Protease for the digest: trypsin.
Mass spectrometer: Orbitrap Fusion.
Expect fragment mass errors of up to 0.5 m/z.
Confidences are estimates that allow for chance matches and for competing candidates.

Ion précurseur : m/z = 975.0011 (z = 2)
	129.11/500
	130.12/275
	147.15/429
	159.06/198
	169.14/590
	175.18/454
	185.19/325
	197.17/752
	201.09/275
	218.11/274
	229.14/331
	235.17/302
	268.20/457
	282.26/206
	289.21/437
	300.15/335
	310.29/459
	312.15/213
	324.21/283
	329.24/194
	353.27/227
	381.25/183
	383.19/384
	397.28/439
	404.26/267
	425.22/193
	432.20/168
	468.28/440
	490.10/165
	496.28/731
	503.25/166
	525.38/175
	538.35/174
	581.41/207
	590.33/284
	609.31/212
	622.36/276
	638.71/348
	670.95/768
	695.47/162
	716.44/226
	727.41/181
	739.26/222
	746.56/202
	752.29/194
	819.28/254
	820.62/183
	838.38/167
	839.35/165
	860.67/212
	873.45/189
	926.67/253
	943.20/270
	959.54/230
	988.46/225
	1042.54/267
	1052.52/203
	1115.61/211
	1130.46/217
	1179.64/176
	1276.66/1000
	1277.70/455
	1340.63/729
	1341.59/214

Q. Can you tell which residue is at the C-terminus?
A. Lysine [K].

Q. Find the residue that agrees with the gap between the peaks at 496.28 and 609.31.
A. The match is leucine or isoleucine (L/I): gap 113.03, residue mass 113.08.

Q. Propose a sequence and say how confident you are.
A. LDAPVIPHM(+15.99)GWNVVDAAK
Conf.: 0.99

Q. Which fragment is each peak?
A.
* 129.11 = y1-H2O
* 147.15 = y1
* 159.06 = imm. W
* 201.09 = a2 or y2-NH3
* 218.11 = y2
* 229.14 = b2
* 282.26 = b3-H2O
* 289.21 = y3
* 300.15 = b3
* 397.28 = b4
* 404.26 = y4
* 468.28 = a5
* 496.28 = b5
* 503.25 = y5
* 581.41 = a6
* 609.31 = b6
* 622.36 = y11++
* 670.95 = y12++
* 716.44 = y7
* 727.41 = y13++
* 959.54 = y9
* 1340.63 = y12
* 1341.59 = y12 isotope